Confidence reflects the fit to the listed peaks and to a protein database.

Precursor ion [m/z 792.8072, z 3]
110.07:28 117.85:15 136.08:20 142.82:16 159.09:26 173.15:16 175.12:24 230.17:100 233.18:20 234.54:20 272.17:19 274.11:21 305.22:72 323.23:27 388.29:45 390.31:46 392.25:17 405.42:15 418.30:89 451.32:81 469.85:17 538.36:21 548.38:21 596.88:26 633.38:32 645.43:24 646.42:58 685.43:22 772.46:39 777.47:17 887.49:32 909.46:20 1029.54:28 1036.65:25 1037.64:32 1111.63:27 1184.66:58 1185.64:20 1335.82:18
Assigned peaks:
  418.30 b1
  451.32 y1
  305.22 intact tag
  1184.66 y8
  646.42 b3
  390.31 a1
  772.46 y4
  887.49 y5
  596.88 b5++
  685.43 y3
  538.36 y2
Putative peptide: [+304.2071]-IIDNK[+304.2071]PSIDSFSK[+304.2071] (firm)
Modified residues: a TMTpro tag on the N-terminus, a TMTpro tag on K5 and a TMTpro tag on K13 | Calculated mass: 2375.3882 Da | Explained intensity: 43% | Bonds covered: 8 of 12 | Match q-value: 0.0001 | Source protein: ATP-dependent translocase ABCB1 (Abcb1a, P21447) | Location: 364-376 | Precursor neutral mass: 2375.400 Da | Residues the ladder does not order: I2-D3, N4-K5, P6-I8

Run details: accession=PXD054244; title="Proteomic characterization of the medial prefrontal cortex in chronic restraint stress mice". Material from Mus musculus was analysed. Experimental condition: material: medial prefrontal cortex. Protease: trypsin. The peptides were measured on Orbitrap Fusion Lumos.